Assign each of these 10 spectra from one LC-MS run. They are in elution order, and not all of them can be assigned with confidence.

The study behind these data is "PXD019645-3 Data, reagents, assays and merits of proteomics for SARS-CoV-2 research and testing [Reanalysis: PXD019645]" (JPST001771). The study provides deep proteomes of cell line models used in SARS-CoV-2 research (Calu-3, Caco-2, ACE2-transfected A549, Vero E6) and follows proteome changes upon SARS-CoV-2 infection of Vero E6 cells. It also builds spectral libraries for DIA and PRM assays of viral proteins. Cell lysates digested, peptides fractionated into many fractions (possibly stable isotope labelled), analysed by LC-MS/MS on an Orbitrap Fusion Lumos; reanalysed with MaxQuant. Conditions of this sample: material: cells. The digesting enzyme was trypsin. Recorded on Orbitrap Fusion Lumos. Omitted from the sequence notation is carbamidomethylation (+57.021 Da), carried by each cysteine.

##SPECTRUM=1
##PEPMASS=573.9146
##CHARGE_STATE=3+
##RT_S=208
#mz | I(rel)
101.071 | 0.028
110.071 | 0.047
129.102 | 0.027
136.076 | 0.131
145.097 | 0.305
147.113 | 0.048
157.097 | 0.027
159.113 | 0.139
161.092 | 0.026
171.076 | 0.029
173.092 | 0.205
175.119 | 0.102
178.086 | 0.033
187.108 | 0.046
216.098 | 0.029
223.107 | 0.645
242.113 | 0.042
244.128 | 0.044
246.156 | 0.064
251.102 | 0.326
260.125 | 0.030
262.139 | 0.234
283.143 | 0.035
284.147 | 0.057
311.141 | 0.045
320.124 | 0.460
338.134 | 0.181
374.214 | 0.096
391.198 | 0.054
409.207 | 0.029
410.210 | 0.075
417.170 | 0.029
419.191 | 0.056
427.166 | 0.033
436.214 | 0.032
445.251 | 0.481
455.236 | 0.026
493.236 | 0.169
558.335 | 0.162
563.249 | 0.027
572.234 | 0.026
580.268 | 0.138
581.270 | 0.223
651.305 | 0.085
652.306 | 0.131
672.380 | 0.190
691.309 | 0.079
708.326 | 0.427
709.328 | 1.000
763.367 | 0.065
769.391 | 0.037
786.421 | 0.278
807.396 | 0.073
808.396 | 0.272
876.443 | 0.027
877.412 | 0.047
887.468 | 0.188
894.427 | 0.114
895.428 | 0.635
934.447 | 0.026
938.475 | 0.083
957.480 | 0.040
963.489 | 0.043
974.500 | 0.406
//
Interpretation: HAGAYHCFSEEQGAR
Confidence in the match: 60%
Not ruled out: something unlisted (40%)
Peak annotations: y1 175.119, y2 246.156, immonium Q 101.071, immonium H 110.071, immonium Y 136.076

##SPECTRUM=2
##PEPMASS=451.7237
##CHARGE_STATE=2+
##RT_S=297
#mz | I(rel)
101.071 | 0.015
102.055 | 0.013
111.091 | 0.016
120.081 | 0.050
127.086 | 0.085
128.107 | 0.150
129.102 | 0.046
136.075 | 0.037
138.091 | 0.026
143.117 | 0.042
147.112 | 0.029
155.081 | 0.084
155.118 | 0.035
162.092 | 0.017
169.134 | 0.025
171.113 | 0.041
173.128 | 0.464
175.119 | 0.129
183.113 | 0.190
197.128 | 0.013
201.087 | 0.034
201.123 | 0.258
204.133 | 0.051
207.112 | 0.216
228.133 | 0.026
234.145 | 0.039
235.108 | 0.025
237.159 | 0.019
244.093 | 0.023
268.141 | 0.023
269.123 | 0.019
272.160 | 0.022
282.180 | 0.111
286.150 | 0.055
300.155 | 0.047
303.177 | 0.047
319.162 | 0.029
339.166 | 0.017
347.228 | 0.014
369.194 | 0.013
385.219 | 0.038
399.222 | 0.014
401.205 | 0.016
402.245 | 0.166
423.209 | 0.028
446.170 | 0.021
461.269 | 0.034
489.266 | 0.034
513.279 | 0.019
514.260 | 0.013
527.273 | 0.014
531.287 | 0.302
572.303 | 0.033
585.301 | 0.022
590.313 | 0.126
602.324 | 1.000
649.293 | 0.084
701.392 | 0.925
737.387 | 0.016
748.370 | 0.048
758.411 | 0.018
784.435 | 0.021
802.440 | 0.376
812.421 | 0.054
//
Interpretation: GPVCGLDGK
Confidence in the match: 90%
Stretches of unproven order: G5-L6
Peak annotations: y1 147.112, y2 204.133, y3 319.162, y5 489.266, y6 649.293, y7 748.370, y8^2 423.209, b2 155.081, y1-18 129.102, a2 127.086
Further peaks fit a co-eluting peptide: VTVAEVQR/2 at m/z 451.26, with y1 175.119, b2 201.123, y2 303.177, y3 402.245, y4 531.287, y5 602.324, y6 701.392, y7 802.440

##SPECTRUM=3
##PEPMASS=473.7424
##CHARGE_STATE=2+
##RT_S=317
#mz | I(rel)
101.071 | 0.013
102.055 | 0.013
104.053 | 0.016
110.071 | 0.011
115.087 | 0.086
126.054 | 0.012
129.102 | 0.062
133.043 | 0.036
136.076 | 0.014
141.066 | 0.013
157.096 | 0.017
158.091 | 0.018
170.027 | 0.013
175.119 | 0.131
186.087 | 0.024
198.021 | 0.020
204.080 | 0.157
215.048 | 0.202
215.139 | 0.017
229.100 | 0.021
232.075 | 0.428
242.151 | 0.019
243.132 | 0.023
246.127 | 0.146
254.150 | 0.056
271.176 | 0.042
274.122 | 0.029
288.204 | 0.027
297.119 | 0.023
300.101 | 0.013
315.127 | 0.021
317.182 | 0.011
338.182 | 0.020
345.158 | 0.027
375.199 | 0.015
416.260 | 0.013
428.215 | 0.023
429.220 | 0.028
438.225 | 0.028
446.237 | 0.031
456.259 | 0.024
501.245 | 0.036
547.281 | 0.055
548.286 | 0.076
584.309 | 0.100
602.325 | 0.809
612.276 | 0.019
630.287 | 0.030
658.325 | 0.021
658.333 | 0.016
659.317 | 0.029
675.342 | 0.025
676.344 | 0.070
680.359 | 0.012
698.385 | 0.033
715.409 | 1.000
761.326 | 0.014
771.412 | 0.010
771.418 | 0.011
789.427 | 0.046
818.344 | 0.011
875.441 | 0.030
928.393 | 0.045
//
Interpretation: ACIEGQLR
Confidence in the match: 99%
Stretches of unproven order: E4-G5
Peak annotations: y1 175.119, y2 288.204, y3 416.260, y5 602.325, y6 715.409, y7 875.441, y7^2 438.225, b2 232.075, b3 345.158, y1-17 158.091, y2-17 271.176, y4-17 456.259, y5-18 584.309, y6-17 698.385, y7-18^2 429.220, a2 204.080, internal GQ 186.087, internal IE-28 215.139, internal QL 242.151, internal IE 243.132, internal CI-28 246.127, internal CI 274.122, internal EGQ-18 297.119, internal EGQ 315.127, internal IEGQ 428.215, immonium Q 101.071, immonium E 102.055, immonium C(cam) 133.043

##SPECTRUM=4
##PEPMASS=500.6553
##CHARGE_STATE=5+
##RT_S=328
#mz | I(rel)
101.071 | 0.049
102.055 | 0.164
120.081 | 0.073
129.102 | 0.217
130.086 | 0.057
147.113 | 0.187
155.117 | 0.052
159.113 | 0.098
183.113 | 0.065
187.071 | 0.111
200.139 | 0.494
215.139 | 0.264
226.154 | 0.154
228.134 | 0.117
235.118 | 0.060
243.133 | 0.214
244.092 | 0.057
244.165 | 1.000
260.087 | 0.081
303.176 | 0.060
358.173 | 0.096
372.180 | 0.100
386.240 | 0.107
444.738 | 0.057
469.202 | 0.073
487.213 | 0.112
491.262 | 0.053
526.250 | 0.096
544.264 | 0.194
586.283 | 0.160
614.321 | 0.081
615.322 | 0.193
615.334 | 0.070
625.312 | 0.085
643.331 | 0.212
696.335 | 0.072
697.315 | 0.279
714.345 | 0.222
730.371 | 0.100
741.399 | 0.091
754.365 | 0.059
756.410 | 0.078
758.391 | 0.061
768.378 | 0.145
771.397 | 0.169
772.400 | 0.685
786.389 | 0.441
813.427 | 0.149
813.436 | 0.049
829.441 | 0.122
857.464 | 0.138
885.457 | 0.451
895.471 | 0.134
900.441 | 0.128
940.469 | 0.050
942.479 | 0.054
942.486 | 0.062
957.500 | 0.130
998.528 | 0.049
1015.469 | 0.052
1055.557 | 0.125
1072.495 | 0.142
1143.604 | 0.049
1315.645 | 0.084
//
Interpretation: IEPHHTAVLGEGDSVQVENKDPK
Confidence in the match: 99%
Stretches of unproven order: I1-E2, P3-T6, G12-D13, S14-V15, E18-K20
Peak annotations: y1 147.113, y2 244.165, y6 730.371, y7 829.441, y8 957.500, y10 1143.604, y12 1315.645, b2 243.133, b6^2 358.173, b7 786.389, b8 885.457, b9 998.528, b10 1055.557, b20^3 714.345, y1-18 129.102, y1-17 130.086, y2-18 226.154, y8-17 940.469, b7-18 768.378, a2 215.139, a7 758.391, a8 857.464, internal GEG 244.092, internal GDS 260.087, internal PHH 372.180, internal ENKD 487.213, internal PHHTA 544.264, internal PHHTAV 643.331, immonium Q 101.071, immonium E 102.055

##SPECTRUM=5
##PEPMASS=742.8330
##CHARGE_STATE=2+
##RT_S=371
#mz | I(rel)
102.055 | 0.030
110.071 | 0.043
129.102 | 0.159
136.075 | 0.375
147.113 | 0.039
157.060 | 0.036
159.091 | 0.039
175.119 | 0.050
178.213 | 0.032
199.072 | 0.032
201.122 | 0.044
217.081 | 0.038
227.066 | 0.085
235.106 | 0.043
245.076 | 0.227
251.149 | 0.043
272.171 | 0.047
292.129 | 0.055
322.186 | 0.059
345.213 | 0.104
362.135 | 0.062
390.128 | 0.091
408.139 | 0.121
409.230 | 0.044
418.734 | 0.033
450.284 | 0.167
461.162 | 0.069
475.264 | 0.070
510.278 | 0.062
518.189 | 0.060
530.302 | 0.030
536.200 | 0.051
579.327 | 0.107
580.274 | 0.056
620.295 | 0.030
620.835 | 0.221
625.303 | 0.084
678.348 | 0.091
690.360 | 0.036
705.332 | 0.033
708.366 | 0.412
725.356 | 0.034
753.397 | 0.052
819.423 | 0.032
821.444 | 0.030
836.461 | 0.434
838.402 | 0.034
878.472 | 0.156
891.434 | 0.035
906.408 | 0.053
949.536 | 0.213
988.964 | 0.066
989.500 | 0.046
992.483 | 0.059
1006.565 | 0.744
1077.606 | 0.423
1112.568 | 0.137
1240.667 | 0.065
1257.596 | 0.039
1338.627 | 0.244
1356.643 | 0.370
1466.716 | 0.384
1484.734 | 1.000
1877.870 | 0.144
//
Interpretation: EWDDWKDTHPR
Confidence in the match: 85%
Not ruled out: EDWDWKDTHPR (5%)
Stretches of unproven order: E1-W5
Peak annotations under the best match: y1 175.119, y2 272.171, y3 409.230, y4 510.278, y5 625.303, y6 753.397, a1 102.055, immonium H 110.071, immonium W 159.091

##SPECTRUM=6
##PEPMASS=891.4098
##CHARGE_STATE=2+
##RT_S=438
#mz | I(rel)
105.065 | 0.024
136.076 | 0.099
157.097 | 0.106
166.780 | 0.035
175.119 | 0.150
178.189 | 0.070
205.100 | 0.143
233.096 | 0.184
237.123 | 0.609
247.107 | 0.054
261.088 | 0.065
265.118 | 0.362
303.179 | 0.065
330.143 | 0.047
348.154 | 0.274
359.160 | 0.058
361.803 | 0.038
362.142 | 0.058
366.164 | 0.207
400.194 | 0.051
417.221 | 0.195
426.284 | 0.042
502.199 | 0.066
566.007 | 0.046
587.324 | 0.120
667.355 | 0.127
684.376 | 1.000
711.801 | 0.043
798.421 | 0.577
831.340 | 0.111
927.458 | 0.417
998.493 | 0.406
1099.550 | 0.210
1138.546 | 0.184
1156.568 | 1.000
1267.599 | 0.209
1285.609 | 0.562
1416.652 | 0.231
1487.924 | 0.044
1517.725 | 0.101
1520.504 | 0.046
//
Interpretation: TYTMEGTAENPGINQR
Confidence in the match: 99%
Stretches of unproven order: T1-Y2, G12-I13
Peak annotations: y1 175.119, y2 303.179, y3 417.221, y5 587.324, y6 684.376, y7 798.421, y8 927.458, y9 998.493, y10 1099.550, y11 1156.568, y12 1285.609, y13 1416.652, b2 265.118, b3 366.164, y3-17 400.194, y6-17 667.355, y11-18 1138.546, y12-18 1267.599, b2-18 247.107, b3-18 348.154, a2 237.123, internal TM-28 205.100, internal TM 233.096, internal ME 261.088, immonium Y 136.076

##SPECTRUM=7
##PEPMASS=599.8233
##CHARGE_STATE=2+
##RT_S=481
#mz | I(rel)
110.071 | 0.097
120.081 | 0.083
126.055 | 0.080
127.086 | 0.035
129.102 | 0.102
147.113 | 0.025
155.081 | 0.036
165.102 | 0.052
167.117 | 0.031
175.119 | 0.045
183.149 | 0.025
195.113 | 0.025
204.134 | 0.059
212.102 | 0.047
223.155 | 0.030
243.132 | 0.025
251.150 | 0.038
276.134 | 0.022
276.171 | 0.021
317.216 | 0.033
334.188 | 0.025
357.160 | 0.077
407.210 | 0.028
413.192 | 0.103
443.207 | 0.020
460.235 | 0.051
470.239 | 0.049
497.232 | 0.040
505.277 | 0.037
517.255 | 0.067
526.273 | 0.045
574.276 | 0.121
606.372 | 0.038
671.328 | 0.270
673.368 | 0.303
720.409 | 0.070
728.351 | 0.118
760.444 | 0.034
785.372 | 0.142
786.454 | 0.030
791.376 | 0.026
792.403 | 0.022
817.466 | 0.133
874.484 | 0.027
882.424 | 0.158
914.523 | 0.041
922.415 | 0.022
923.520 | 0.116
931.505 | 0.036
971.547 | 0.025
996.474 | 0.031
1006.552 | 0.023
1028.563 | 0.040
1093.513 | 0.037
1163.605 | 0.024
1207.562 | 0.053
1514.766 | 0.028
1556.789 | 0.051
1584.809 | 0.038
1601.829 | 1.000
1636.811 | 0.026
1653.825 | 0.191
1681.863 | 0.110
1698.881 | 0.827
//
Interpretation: FQHLPCVLGK
Confidence in the match: 99%
Stretches of unproven order: F1-Q2, P5-V7
Peak annotations: y1 147.113, y2 204.134, y3 317.216, y6 673.368, y7 786.454, y8 923.520, b2 276.134, b3 413.192, b4 526.273, b7 882.424, y1-18 129.102, immonium H 110.071, immonium F 120.081

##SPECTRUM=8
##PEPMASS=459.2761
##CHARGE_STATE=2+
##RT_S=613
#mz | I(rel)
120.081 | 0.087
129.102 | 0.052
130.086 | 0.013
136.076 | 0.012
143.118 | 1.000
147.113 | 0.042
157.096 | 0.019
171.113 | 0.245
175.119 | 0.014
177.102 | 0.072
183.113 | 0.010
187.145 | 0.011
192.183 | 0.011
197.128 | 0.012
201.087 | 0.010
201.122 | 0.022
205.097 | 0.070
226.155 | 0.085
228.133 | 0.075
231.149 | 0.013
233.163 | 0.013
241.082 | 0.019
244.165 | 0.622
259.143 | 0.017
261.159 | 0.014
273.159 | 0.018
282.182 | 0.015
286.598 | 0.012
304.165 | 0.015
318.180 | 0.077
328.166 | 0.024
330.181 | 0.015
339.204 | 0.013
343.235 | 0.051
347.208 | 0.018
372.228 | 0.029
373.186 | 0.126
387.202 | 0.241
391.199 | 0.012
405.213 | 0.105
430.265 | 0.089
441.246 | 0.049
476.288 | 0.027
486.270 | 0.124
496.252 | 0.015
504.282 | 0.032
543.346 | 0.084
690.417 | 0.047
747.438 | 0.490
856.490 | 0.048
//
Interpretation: AVGFLSVPK
Confidence in the match: 99%
Stretches of unproven order: A1-V2
Peak annotations: y1 147.113, y2 244.165, y3 343.235, y4 430.265, y5 543.346, y6 690.417, y7 747.438, b2 171.113, b3 228.133, y1-18 129.102, y1-17 130.086, y2-18 226.155, a2 143.118, internal VG 157.096, internal GF-28 177.102, internal LS-18 183.113, internal VP 197.128, internal LS 201.122, internal GF 205.097, internal FL-28 233.163, internal FL 261.159, internal VGF 304.165, internal GFL 318.180, internal GFLS 405.213, immonium F 120.081

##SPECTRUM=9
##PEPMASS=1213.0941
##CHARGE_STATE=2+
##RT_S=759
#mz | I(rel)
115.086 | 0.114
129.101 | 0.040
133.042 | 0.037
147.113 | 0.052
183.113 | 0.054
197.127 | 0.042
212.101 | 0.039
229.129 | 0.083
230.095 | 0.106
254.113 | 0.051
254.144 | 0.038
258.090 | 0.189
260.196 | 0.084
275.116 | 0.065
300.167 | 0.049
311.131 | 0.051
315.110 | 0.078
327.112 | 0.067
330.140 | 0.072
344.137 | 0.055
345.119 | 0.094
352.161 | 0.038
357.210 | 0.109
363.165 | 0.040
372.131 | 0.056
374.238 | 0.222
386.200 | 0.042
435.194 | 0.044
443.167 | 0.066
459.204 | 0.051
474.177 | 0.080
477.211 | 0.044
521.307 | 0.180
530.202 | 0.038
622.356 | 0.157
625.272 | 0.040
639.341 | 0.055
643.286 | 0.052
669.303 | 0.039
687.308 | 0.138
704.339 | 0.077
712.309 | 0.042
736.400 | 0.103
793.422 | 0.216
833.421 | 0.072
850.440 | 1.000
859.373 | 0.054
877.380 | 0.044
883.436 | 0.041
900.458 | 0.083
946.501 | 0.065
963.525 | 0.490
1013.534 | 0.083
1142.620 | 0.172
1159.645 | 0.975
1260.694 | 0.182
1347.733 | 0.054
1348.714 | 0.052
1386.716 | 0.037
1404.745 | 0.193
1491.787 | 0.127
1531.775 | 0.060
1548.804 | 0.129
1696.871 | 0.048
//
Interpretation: VTAGGPCSFGSGSTPVIGGNTFNLK
Confidence in the match: 99%
Stretches of unproven order: V1-G5, P6-C7, S8-F9, P15-V16
Peak annotations: y1 147.113, y2 260.196, y3 374.238, y4 521.307, y5 622.356, y6 736.400, y7 793.422, y8 850.440, y9 963.525, y11 1159.645, y12 1260.694, y13 1347.733, y14 1404.745, y15 1491.787, y16 1548.804, b5 386.200, b7 643.286, b9 877.380, y1-18 129.101, y3-17 357.210, y8-17 833.421, y9-17 946.501, y11-17 1142.620, y14-18 1386.716, y16-17 1531.775, y18-17^2 883.436, b2-18 183.113, b7-18 625.272, b8-18 712.309, b9-18 859.373, internal PV 197.127, internal GGP 212.101, internal PC-28 230.095, internal PC 258.090, internal GPC 315.110, internal GGNT 330.140, internal NTF 363.165, internal GGPC 372.131, internal NTFN 477.211, immonium C(cam) 133.042

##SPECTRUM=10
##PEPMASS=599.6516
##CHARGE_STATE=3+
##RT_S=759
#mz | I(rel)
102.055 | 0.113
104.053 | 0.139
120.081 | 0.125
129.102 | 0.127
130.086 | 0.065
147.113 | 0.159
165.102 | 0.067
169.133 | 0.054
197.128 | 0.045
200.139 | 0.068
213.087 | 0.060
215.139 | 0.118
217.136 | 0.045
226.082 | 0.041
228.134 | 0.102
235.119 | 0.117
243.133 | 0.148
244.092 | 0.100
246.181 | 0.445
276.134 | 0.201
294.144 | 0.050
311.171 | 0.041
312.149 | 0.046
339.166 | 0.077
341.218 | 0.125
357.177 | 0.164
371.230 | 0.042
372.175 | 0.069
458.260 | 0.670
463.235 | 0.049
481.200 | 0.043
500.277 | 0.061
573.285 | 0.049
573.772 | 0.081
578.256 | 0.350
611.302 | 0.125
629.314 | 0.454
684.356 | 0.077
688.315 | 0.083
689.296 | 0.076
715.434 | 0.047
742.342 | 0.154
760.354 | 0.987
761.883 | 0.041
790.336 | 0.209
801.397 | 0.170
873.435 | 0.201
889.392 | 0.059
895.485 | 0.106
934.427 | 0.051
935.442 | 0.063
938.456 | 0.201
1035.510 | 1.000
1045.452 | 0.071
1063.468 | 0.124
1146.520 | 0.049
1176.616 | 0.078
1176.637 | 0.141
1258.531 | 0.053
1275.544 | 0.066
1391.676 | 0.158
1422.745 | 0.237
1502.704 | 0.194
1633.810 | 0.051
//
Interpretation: FQVPTTEVNAWLVHR
Confidence in the match: 60%
Not ruled out: something unlisted (40%)
Peak annotations: y7 895.485, y12 1422.745, b2 276.134, immonium E 102.055, immonium F 120.081